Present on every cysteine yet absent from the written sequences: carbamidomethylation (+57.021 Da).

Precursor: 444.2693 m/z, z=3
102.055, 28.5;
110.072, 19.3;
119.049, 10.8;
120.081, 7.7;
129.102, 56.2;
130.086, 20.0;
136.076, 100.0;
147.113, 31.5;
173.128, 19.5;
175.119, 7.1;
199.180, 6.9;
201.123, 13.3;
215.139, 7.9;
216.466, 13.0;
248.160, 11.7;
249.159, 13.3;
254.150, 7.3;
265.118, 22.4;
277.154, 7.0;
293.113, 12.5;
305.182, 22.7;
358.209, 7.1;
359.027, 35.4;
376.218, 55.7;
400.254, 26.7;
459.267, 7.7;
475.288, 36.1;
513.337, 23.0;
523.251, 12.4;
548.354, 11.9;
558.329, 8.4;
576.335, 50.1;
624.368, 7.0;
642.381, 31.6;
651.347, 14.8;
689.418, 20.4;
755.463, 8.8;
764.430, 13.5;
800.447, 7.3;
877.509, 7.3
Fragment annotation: imm. E 102.055, y1-H2O 129.102, y1-NH3 130.086, y1 147.113, internal-SL-CO 173.128, internal-SL 201.123, internal-LT 215.139, y2 248.160, y3 305.182, y4-H2O 358.209, y4 376.218, b4 400.254, y5 475.288, b5 513.337, y6-H2O 558.329, y6 576.335, b6-H2O 624.368, b6 642.381, y7 689.418, b7 755.463, y8-H2O 800.447
Candidate peptides:
1. KASLLELTVAGTK (almost certain)
Modified residues: none
Mass error: -0.5 ppm
Backbone bonds with an ion: 9 of 12
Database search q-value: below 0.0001
Species: Streptococcus mutans
Neutral mass: 1329.786 Da
Likely interfering peptide: YEYLIKDFNK/3 at m/z 444.90, with b2 293.113, y4 523.251, y5 651.347, y6 764.430, y7 877.509

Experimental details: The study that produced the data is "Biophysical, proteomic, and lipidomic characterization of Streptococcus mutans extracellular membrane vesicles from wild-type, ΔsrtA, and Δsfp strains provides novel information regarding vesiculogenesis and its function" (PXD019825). The sample is from Streptococcus mutans serotype C. Digestion of the proteins employed trypsin. Measured on Q Exactive HF.